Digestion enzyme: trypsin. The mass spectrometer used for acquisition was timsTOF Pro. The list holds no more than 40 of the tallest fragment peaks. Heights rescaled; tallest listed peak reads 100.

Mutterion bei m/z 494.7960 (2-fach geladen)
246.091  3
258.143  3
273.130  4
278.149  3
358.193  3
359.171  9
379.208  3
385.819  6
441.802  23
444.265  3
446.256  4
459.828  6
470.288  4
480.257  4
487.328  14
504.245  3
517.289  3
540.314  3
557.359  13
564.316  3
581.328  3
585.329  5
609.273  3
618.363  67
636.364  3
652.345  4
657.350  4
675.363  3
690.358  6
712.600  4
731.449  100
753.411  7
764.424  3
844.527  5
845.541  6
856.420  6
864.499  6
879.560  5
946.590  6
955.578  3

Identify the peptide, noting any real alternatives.
#1 GSILMNILK - almost certain

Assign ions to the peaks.
487.328 y4, 618.363 y5, 731.449 y6, 844.527 y7, 258.143 b3, 470.288 y4-NH3, 246.091 internal MN, 359.171 internal LMN

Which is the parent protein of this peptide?
Assimilatory nitrate reductase (NADH) beta subunit /assimilatory nitrate reductase (NADH) alpha subunit apoprotein (SAMN05444388_102161, A0A1M5ILU8), residues 1022 to 1030.

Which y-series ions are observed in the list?
y4, y5, y6 and y7.

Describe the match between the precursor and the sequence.
Compared with the calculated m/z (494.7966), the error amounts to -1.3 ppm.